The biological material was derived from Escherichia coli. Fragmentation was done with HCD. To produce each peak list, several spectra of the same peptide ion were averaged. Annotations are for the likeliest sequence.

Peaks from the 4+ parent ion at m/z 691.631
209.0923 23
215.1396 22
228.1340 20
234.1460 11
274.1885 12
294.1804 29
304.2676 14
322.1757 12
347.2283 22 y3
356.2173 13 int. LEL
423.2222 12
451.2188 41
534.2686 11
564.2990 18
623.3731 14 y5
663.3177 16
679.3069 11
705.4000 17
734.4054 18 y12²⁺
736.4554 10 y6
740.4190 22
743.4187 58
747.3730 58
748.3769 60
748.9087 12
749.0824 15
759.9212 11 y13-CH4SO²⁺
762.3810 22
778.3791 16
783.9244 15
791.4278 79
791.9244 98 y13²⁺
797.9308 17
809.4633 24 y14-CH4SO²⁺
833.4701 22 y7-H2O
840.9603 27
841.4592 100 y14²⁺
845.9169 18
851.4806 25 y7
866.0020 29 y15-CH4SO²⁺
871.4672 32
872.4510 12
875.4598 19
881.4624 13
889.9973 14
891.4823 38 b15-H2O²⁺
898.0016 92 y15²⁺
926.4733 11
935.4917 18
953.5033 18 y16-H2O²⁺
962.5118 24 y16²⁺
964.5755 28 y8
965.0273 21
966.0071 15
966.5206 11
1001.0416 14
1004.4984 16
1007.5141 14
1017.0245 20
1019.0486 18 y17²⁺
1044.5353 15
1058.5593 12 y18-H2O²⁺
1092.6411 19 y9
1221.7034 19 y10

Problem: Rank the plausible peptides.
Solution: M(ox)VVRQPLELVDM(ox)VEKLDLYITVK
Certainty: very strong

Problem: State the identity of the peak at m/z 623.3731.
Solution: That's y5 at m/z 623.3731, in other words the last 5 residues (YITVK), charge 1+.

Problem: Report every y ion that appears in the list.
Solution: y3, y5, y6, y7, y8, y9, y10, y12, y13, y14, y15, y16 and y17.